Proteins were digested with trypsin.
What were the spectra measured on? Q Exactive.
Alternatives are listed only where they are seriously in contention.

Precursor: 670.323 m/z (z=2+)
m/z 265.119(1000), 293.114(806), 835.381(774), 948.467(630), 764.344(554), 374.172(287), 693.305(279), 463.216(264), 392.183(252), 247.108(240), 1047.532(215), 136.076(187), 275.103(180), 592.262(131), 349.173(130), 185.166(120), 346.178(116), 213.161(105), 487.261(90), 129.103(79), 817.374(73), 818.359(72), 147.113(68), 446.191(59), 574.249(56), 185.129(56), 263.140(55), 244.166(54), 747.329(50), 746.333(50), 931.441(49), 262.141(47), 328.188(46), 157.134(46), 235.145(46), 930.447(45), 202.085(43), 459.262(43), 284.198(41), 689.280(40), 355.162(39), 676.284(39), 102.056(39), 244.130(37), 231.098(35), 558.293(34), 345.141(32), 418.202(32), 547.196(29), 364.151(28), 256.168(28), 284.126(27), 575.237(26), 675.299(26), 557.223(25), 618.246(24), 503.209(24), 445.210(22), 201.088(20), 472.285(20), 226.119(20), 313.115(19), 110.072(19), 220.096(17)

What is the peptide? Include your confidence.
EYVLAATENSDK (0.99)

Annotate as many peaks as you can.
| m/z | ion |
|---|---|
| 265.119 | a2+ |
| 293.114 | b2+ |
| 835.381 | y8+ |
| 948.467 | y9+ |
| 764.344 | y7+ |
| 374.172 | b3-H2O+ |
| 693.305 | y6+ |
| 463.216 | y4+ |
| 392.183 | b3+ |
| 1047.532 | y10+ |
| 136.076 | immonium Y |
| 275.103 | b2-H2O+ |
| 592.262 | y5+ |
| 349.173 | y3+ |
| 185.166 | int. VL-CO |
| 213.161 | int. VL |
| 487.261 | b4-H2O+ |
| 129.103 | y1-H2O+ |
| 817.374 | y8-H2O+ |
| 818.359 | y8-NH3+ |
| 147.113 | y1+ |
| 446.191 | y4-NH3+ |
| 574.249 | y5-H2O+ |
| 185.129 | int. LA |
| 263.140 | int. YV |
| 746.333 | y7-H2O+ |
| 931.441 | y9-NH3+ |
| 262.141 | y2+ |
| 157.134 | int. LA-CO |
| 235.145 | int. YV-CO |
| 930.447 | y9-H2O+ |
| 284.198 | int. VLA |
| 676.284 | y6-NH3+ |
| 102.056 | a1+ |
| 244.130 | y2-H2O+ |
| 231.098 | int. TE |
| 558.293 | b5-H2O+ |
| 345.141 | int. TEN |
| 256.168 | int. LAA |
| 575.237 | y5-NH3+ |
| 675.299 | y6-H2O+ |
| 445.210 | y4-H2O+ |

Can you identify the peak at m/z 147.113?
m/z 147.113 is labelled y1+, which refers to the last residue (K), charge 1+.

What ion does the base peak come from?
m/z 265.119 represents a2+, namely the first 2 residues (EY), charge 1+, minus CO.